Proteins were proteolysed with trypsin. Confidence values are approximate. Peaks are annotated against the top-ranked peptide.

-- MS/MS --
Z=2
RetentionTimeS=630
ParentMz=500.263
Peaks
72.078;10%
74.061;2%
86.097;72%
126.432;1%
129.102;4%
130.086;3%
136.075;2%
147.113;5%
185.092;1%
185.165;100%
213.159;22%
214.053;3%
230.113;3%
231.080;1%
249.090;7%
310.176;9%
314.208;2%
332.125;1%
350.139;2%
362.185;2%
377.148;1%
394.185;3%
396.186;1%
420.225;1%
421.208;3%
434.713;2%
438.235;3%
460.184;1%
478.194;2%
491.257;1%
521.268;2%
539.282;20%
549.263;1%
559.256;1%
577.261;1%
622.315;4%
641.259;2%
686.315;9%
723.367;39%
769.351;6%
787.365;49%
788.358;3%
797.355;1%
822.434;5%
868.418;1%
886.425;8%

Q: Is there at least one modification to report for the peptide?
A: Yes. To report: oxidation on M4.

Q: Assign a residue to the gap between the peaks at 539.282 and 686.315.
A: It works out to 147.033, which fits methionine (M) with oxidation (residue mass 147.035).

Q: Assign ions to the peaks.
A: 147.113 is y1 +K, 310.176 is y2 +Y, 438.235 is y3 +Q, 539.282 is y4 +T, 686.315 is y5 +M[+15.9949], 787.365 is y6 +T, 394.185 is y6++, 886.425 is y7 +V, 213.159 is b2 +LV, 314.208 is b3 +T, 129.102 is y1-H2O, 130.086 is y1-NH3, 420.225 is y3-H2O, 421.208 is y3-NH3, 521.268 is y4-H2O, 622.315 is y5-CH4SO, 723.367 is y6-CH4SO, 769.351 is y6-H2O, 362.185 is y6-CH4SO++, 822.434 is y7-CH4SO, 868.418 is y7-H2O, 434.713 is y7-H2O++, 185.165 is a2, 491.257 is precursor-H2O++, 230.113 is internal TQ, 231.080 is internal TM[+15.9949]-H2O, 249.090 is internal TM[+15.9949], 332.125 is internal TM[+15.9949]T-H2O, 350.139 is internal TM[+15.9949]T, 377.148 is internal M[+15.9949]TQ, 478.194 is internal TM[+15.9949]TQ, 74.061 is imm T, 86.097 is imm L/I, 136.075 is imm Y

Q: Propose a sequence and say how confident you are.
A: LVTM[+15.9949]TQYK
Confidence: 99%
Not ruled out: none

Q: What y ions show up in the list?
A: y1, y2, y3, y4, y5, y6 and y7.

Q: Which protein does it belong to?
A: 2,3-bisphosphoglycerate-independent phosphoglycerate mutase (SMACR_03693, A0A8S9A4J1), residues 291 to 298.

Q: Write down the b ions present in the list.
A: b2 and b3.

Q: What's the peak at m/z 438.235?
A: The ion y3 accounts for m/z 438.235: the last 3 residues (QYK), charge 1+.